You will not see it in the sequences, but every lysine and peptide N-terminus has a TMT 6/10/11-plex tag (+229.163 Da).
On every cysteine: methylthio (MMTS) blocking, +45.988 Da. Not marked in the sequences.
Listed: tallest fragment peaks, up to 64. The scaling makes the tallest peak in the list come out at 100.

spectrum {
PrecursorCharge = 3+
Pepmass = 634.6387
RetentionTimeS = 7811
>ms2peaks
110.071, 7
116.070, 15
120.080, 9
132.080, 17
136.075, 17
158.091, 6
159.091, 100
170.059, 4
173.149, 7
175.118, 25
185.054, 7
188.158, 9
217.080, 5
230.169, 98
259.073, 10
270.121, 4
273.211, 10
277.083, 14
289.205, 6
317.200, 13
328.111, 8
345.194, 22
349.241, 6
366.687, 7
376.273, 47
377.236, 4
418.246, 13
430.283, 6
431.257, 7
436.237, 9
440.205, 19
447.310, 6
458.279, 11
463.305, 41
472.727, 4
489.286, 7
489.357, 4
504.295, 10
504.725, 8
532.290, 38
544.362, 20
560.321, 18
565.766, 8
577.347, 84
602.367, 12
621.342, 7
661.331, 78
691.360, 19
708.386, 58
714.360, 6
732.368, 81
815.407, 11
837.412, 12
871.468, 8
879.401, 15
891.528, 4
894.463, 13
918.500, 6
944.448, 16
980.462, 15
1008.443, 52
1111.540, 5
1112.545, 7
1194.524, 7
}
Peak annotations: y1 +K (376.273) | y2 +S (463.305) | y3 +N (577.347) | y4 +M (708.386) | y5 +W (894.463) | b1 +S (317.200) | b2 +T (418.246) | b3 +N (532.290) | b4 +E (661.331) | b5 +A (732.368) | b6 +M(+15.99) (879.401) | b7 +E (1008.443) | b8 +W (1194.524) | y3-17 (560.321) | y4-17 (691.360) | b5-18 (714.360) | b6-64 (815.407) | b7-64 (944.448) | a1 (289.205) | a3 (504.295) | int M(+15.99)E-18 (259.073) | int M(+15.99)E (277.083) | immonium W (159.091) | cleaved tag (230.169)
Proposed peptides: {"STNEAM(+15.99)EWMNSK": "near certain"}
Modifications: oxidation on M6; Chemical formula: C74[13C]8H130N18[15N]2O27S2; Theoretical neutral mass: 1900.9065 Da; Precursor mass error: -6.4 ppm; Backbone bonds with an ion: 11 of 11; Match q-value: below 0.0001
Probably mixed in: ATSISTQLPDDPAK, charge 3, m/z 634.69; its peaks: y2 (447.310) | b3 (489.286) | y3 (544.362) | b4 (602.367) | y6 (871.468) | b7 (918.500)

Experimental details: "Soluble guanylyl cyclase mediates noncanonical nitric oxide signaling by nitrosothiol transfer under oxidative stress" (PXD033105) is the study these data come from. The study's record names Mus musculus and Rattus norvegicus. The study asks how soluble guanylyl cyclase (GC1) alpha subunit transfers nitrosothiols to other proteins (transnitrosation) under oxidative stress, including to oxidized thioredoxin 1 and RhoA. Cysteine S-nitrosation targets were identified by TMT-labelled quantitative proteomics with biotin-switch enrichment of modified peptides. Digested with trypsin. Instrument used: Q Exactive HF.